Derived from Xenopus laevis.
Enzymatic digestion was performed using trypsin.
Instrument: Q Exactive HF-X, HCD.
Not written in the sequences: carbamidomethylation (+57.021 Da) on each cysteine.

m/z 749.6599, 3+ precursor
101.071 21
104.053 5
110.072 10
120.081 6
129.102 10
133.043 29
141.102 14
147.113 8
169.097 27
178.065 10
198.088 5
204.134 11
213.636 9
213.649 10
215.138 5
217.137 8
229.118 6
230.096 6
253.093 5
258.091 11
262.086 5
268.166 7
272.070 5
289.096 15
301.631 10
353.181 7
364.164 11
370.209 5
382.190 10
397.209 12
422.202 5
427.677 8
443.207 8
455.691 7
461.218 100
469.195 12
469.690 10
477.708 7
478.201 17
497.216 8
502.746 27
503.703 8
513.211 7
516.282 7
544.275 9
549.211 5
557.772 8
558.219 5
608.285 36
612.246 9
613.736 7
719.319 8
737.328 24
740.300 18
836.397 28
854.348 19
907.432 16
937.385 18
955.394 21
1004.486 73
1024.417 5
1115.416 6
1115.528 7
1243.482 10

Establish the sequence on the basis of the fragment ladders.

A neutral mass of 2245.958 Da follows from the precursor at m/z 749.6599 with charge 3+.

Series: y; read from: C-terminus; start: water plus a proton (19.018):
y1 147.113: +128.095 = K
y2 204.134: +57.021 = G
y3 364.164: +160.030 = C(+57.02)
y4 461.218: +97.054 = P
y5 608.285: +147.067 = F
y6 737.328: +129.043 = E
y7 836.397: +99.069 = V
y8 907.432: +71.035 = A
y9 1004.486: +97.054 = P
Subtracting the last y ion from MH+: 1242.48 = unidentified residues

Series: b; read from: N-terminus; start: a proton (1.007):
b ion 382.190: +381.183 = unidentified residues
b ion 497.216: +115.026 = D
b ion 612.246: +115.030 = D
b ion 740.300: +128.054 = Q
b ion 854.348: +114.048 = N
b ion 955.394: +101.046 = T
b ion 1115.416: +160.022 = C(+57.02)
b ion 1243.482: +128.066 = Q

Reading, N- to C-terminus: [gap 381.183]DDQNTCQPAVEFPCGK (unresolved stretches are given as masses).

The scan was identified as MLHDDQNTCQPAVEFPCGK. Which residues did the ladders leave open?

The gap of 381.183 is MLH, calculated 381.183.
Its calculated mass is 2245.955 Da, and the precursor gives 2245.958.

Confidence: 0.99
What each peak is: imm. Q (101.07) | imm. M (104.05) | imm. H (110.07) | imm. F (120.08) | y(1)-H2O (129.10) | imm. C(cam) (133.04) | internal PA-CO (141.10) | y(1) (147.11) | internal PA (169.10) | y(2) (204.13) | a(2) (217.14) | internal VE (229.12) | internal PC-CO (230.10) | internal HD (253.09) | internal PC (258.09) | internal TC (262.09) | internal PAV (268.17) | internal CQ (289.10) | y(3) (364.16) | b(3) (382.19) | internal PAVE (397.21) | b(7)^2+ (427.68) | y(4)-H2O (443.21) | y(4) (461.22) | b(8)-H2O^2+ (469.20) | b(8)-NH3^2+ (469.69) | b(8)^2+ (478.20) | b(4) (497.22) | y(9)^2+ (502.75) | internal PAVEF (544.28) | b(9)-H2O^2+ (549.21) | y(10)-H2O^2+ (557.77) | b(9)^2+ (558.22) | y(5) (608.29) | b(5) (612.25) | b(10)-NH3^2+ (613.74) | y(6)-H2O (719.32) | y(6) (737.33) | b(6) (740.30) | y(7) (836.40) | b(7) (854.35) | y(8) (907.43) | b(8)-H2O (937.39) | b(8) (955.39) | y(9) (1004.49) | b(9) (1115.42) | y(10)-NH3 (1115.53) | b(10) (1243.48)